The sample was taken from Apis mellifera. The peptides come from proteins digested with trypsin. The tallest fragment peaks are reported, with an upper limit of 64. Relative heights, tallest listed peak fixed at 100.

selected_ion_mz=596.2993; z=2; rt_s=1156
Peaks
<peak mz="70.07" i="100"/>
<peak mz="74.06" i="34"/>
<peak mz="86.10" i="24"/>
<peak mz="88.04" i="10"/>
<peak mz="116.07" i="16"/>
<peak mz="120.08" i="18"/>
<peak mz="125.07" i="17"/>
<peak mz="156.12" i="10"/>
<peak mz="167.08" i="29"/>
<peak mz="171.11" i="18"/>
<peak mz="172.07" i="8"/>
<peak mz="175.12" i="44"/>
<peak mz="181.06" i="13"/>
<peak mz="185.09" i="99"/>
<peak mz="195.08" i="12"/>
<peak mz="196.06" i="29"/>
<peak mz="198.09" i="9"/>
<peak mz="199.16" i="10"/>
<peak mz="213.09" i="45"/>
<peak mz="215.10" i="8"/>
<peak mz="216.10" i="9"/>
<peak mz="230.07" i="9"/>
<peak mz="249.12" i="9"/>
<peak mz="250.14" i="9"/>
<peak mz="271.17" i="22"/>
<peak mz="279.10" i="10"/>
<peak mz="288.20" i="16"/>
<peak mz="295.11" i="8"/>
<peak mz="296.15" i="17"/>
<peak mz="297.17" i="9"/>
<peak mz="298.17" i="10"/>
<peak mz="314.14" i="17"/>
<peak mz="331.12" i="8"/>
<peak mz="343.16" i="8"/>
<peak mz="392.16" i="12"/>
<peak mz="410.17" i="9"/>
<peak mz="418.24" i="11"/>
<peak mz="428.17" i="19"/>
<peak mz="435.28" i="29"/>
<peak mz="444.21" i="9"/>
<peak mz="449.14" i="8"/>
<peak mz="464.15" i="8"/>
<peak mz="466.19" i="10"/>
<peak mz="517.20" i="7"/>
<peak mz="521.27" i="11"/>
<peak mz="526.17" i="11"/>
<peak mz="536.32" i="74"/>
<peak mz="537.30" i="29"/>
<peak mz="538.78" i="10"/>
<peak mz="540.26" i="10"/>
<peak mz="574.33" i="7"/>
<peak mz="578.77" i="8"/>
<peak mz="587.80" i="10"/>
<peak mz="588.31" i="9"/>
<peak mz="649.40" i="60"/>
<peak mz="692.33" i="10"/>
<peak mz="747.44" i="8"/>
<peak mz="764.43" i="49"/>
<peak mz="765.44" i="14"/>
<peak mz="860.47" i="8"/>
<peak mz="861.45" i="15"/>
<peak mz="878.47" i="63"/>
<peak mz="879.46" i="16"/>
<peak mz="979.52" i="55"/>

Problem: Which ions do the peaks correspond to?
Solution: 175.12 is y1 +R, 288.20 is y2 +L, 435.28 is y3 +F, 536.32 is y4 +T, 649.40 is y5 +L, 764.43 is y6 +D, 878.47 is y7 +N, 979.52 is y8 +T, 538.78 is y9(2+) +P, 213.09 is b2 +DP, 314.14 is b3 +T, 428.17 is b4 +N, 271.17 is y2-NH3, 418.24 is y3-NH3, 860.47 is y7-H2O, 861.45 is y7-NH3, 195.08 is b2-H2O, 410.17 is b4-H2O, 526.17 is b5-NH3, 88.04 is a1, 185.09 is a2, 587.80 is parent-NH3(2+), 230.07 is ND internal, 249.12 is TF internal, 331.12 is TND internal, 343.16 is NDL internal, 444.21 is TNDL internal, 70.07 is immonium P, 74.06 is immonium T, 86.10 is immonium L/I, 120.08 is immonium F, 765.44 is y6+i, 879.46 is y7+i

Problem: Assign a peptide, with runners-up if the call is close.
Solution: DPTNDLTFLR
Posterior probability: 99%
Competing matches: none

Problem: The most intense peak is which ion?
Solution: m/z 70.07: immonium P, the immonium ion of proline.